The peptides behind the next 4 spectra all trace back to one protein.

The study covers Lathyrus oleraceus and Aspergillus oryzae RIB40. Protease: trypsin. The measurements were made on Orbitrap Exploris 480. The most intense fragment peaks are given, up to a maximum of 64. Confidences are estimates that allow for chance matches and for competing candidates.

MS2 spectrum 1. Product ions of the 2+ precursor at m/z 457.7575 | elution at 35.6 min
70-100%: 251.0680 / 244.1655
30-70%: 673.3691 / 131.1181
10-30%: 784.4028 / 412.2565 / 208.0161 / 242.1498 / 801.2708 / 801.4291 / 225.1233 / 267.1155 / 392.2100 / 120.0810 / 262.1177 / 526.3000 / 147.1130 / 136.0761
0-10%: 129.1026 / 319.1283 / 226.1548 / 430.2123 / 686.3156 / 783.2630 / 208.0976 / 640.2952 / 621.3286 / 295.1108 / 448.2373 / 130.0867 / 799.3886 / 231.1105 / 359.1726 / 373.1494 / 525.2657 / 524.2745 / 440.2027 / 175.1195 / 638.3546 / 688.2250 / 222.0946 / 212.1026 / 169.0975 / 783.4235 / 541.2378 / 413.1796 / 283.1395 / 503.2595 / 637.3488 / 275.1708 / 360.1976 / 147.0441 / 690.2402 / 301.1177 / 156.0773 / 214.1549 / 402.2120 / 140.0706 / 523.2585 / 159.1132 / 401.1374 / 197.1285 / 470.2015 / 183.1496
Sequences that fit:
- LQFNPAPK | 99%
Assigned peaks:
Imm-F	120.0810
y1-H2O	129.1026
y1-NH3	130.0867
y1	147.1130
internal PA	169.0975
internal NP	212.1026
a2	214.1549
b2-NH3	225.1233
y2-H2O	226.1548
b2	242.1498
y2	244.1655
internal FN	262.1177
internal NPA	283.1395
internal FNP	359.1726
y4	412.2565
internal FNPA	430.2123
b4	503.2595
y5	526.3000
y6	673.3691
y7-NH3	784.4028
y7	801.4291

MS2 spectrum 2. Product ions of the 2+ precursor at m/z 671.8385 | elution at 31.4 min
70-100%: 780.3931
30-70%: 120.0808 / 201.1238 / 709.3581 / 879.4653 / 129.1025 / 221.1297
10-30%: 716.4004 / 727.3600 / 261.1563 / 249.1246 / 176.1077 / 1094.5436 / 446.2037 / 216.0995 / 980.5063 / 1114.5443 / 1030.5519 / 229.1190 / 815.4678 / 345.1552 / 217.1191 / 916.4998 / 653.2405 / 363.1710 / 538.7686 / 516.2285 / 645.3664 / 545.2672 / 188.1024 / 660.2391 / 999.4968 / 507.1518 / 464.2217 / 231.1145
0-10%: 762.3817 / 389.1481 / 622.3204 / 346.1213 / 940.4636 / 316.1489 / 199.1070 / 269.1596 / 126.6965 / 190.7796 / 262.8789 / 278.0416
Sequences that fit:
- FTNTVASM[Oxidation]TINK | 99%
Assigned peaks:
Imm-F	120.0808
y1-H2O	129.1025
internal TN-CO	188.1024
internal TV	201.1238
internal TN	216.0995
a2	221.1297
b2-H2O	231.1145
b2	249.1246
y2	261.1563
b3-H2O	345.1552
b3	363.1710
b4-H2O	446.2037
b4	464.2217
y10-H2O^2	538.7686
b5-H2O	545.2672
y5	622.3204
y6	709.3581
y7-CH4SO	716.4004
y7-H2O	762.3817
y7	780.3931
y8-CH4SO	815.4678
y8	879.4653
y9	980.5063
y10-CH4SO	1030.5519
y10	1094.5436

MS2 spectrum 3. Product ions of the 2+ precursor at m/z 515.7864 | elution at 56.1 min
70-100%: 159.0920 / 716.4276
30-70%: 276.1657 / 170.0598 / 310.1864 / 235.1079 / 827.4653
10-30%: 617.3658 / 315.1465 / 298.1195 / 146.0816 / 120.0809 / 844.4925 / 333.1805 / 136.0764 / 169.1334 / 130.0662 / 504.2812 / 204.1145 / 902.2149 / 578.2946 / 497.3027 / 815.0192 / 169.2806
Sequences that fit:
- WQVILDTR | 99%
Assigned peaks:
Imm-W	159.0920
y2	276.1657
b2-NH3	298.1195
b2	315.1465
y4	504.2812
y5	617.3658
y6	716.4276
y7-NH3	827.4653
y7	844.4925

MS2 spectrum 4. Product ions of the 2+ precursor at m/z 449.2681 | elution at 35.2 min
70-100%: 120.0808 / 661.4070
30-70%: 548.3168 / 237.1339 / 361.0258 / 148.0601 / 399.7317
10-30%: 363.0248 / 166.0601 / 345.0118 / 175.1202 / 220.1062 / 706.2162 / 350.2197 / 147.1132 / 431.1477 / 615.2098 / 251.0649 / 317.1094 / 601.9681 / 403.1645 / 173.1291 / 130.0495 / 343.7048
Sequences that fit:
- VHIYPIR | 90%
Assigned peaks:
y1	175.1202
b2	237.1339
b3	350.2197
y6^2	399.7317
y4	548.3168
y5	661.4070

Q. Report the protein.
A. DNA, SC009 (AO090009000539, Q2UTY5, Aspergillus oryzae).

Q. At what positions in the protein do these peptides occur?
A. VHIYPIR (183-189), LQFNPAPK (236-243), WQVILDTR (343-350), FTNTVASMTINK (565-576).

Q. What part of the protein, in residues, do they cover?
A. 35 of 643 residues; coverage 5%.